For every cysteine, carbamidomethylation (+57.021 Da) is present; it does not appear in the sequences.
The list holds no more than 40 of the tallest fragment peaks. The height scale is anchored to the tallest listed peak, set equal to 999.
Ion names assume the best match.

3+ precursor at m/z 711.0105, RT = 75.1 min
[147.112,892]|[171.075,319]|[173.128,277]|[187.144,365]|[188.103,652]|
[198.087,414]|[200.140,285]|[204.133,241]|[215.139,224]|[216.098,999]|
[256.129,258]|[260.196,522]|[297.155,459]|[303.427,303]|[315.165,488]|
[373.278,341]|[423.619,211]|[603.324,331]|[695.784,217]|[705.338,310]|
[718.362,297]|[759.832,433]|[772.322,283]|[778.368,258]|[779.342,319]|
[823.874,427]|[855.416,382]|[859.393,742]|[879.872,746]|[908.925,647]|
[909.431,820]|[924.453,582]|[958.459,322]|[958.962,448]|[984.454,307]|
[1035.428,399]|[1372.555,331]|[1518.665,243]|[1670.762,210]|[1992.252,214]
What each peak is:
147.112: y1 +K
260.196: y2 +I
373.278: y3 +I
187.144: y3^2+
603.324: y5 +DD
718.362: y6 +D
855.416: y7 +H
984.454: y8 +E
1518.665: y12
759.832: y12^2+
823.874: y13^2+ +K
859.393: y14^2+ +A
908.925: y15^2+ +V
958.459: y16^2+ +V
216.098: b2 +NT
315.165: b3 +V
879.872: b15^2+
198.087: b2-18
297.155: b3-18
188.103: a2
705.338: prec-17^3+
200.140: int. AK
909.431: y15^2+ M+1
958.962: y16^2+ M+1
Putative peptide: NTVVAKFEEEEHDDDIIK
Probability: 99%
Mods: none; Chemical formula: C92H143N23O35; Matched intensity: 72%; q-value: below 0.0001; Source protein: Polyribonucleotide nucleotidyltransferase (pnp, A0ABM5LWP3); Location: 275-292; Protein's organism: Bacillus atrophaeus; Neutral mass: 2130.010 Da; Order not shown by the fragments: N1-T2, F7-E10

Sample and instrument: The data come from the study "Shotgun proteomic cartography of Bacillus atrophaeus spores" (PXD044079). This sample is of Bacillus atrophaeus ATCC 9372 origin. Sample conditions: strain: ATCC 9372; material: spores; extract: SDS-PAGE single band, trypsin digest. Digest: trypsin. Instrument = Q Exactive HF.